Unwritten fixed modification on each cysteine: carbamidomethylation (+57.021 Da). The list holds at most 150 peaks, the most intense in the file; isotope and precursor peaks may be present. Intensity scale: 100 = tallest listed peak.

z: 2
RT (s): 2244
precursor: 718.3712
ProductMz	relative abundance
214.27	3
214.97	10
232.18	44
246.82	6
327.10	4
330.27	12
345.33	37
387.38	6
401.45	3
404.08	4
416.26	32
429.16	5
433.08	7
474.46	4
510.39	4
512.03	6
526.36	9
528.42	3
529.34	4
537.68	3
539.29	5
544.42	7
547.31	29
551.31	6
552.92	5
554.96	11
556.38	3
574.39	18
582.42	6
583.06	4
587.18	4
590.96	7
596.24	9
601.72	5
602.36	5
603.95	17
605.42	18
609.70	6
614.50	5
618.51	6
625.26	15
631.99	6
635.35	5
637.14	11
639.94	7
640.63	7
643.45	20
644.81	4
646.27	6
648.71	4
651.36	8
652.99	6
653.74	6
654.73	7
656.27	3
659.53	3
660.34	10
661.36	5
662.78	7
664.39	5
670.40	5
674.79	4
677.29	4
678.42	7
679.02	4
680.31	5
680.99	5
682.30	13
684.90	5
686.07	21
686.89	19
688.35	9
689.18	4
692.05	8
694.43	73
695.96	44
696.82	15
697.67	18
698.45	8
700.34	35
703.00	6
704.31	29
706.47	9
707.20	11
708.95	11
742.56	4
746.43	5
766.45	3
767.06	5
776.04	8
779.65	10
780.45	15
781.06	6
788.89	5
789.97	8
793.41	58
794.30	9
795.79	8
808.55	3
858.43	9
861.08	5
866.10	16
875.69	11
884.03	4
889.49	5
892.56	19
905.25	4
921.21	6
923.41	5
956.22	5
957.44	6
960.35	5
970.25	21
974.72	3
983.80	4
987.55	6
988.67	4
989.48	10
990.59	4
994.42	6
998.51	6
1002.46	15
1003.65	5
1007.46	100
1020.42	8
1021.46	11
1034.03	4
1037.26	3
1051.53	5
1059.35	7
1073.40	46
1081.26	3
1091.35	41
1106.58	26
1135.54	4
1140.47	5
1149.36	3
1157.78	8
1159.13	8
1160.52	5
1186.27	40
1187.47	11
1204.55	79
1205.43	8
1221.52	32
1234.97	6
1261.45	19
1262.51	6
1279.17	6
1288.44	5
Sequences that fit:
1) TLDVDVVM(+15.99)MAIGR: 99%
Calculated mass: 1434.7211 Da; Intensity explained: 42%; Source protein: Trypanothione reductase (TPR, P39051); Taxon: Trypanosoma brucei; Measured neutral mass: 1434.728 Da; Order not fixed by the main ion series: T1-L2
Matched peaks: 214.97: b2 | 232.18: y2 | 330.27: b3 | 345.33: y3 | 416.26: y4 | 429.16: b4 | 526.36: b5-H2O | 529.34: y5-H2O | 547.31: y5 | 625.26: b6-H2O | 643.45: b6 | 694.43: y6 | 793.41: y7 | 794.30: y7 13C | 889.49: b8 | 892.56: y8 | 989.48: y9-H2O | 990.59: y9-H2O 13C | 1002.46: b9-H2O | 1003.65: b9-H2O 13C | 1007.46: y9 | 1020.42: b9 | 1091.35: b10 | 1106.58: y10 | 1204.55: b11 | 1205.43: b11 13C | 1221.52: y11 | 1261.45: b12 | 1262.51: b12 13C

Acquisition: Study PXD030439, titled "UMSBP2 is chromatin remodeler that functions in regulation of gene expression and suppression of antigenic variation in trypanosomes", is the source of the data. This sample is of Trypanosoma brucei origin. Sample conditions: material: cell lysate; treatment: affinity pull-down with TbUMSBP2 bait; extract: high-salt eluate, SDS-PAGE gel band, tryptic digest. Peptides were produced with trypsin as the protease. The instrument was LTQ Orbitrap, and the fragmentation method was CID. Fragment tolerance: 0.5 m/z.